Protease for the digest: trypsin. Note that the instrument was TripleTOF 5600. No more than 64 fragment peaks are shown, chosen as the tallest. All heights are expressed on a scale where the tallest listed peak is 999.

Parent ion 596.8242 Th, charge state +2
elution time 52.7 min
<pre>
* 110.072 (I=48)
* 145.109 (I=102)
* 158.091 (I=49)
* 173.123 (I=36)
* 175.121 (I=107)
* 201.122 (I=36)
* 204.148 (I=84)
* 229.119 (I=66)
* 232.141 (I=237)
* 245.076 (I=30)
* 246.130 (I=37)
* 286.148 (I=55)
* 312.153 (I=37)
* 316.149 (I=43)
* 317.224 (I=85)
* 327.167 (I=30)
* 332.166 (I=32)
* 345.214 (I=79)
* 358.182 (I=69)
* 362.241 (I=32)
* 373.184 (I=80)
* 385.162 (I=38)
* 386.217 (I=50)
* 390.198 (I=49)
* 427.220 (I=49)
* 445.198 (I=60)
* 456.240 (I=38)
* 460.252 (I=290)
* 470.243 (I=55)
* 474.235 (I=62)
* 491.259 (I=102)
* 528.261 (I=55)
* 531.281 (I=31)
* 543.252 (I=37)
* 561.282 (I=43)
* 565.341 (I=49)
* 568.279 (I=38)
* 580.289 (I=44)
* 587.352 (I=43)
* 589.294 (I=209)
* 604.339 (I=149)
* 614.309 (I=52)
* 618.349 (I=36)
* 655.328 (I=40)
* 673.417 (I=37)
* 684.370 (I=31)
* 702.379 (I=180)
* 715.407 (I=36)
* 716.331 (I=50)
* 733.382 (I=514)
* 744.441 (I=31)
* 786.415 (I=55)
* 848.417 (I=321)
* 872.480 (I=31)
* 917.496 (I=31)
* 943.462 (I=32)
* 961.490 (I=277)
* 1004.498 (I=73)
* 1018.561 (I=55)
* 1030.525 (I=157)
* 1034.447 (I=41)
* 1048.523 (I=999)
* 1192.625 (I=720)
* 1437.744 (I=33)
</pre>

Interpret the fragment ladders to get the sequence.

Precursor m/z 596.8242, charge 2+, neutral mass 1191.634 Da.

y series, read from the C-terminus, beginning at water plus a proton (19.018):
y1 175.121: +156.103 = R
y 491.259: +316.138 = a gap, left open
y 604.339: +113.080 = L/I
y 733.382: +129.043 = E
y 848.417: +115.035 = D
y 961.490: +113.073 = L/I
Mass difference, last y ion to MH+: 231.15 = S with the terminal +144.10

Starting from a proton (1.007), the b series reads from the N-terminus:
b1 232.141: +231.134 = S with the terminal +144.10
b3 460.252: +228.111 = a gap that fits D + L/I, or E + V, or M + P (order open)
b4 589.294: +129.042 = E
b5 702.379: +113.085 = L/I

The steps fix [iTRAQ4plex]-SLDEL(316.138 Da)R, where a mass stands for residues that they leave open. L is written for L/I.

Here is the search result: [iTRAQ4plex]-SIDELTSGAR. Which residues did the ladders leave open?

- TSGA: calculated 316.138, observed 316.138
Total: 1191.622 Da calculated, 1191.634 Da from the precursor.

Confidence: 99%
Peak labels: 145.11 whole tag, 158.09 y1-NH3+, 175.12 y1+, 201.12 internal ID-CO, 204.15 a1+, 229.12 internal ID, 232.14 b1+, 245.08 internal DE, 246.13 y5++, 286.15 y3-NH3+, 373.18 y4-NH3+, 460.25 b3+, 474.24 y5-NH3+, 491.26 y5+, 589.29 b4+, 604.34 y6+, 684.37 b5-H2O+, 702.38 b5+, 733.38 y7+, 848.42 y8+, 961.49 y9+, 1192.63 p+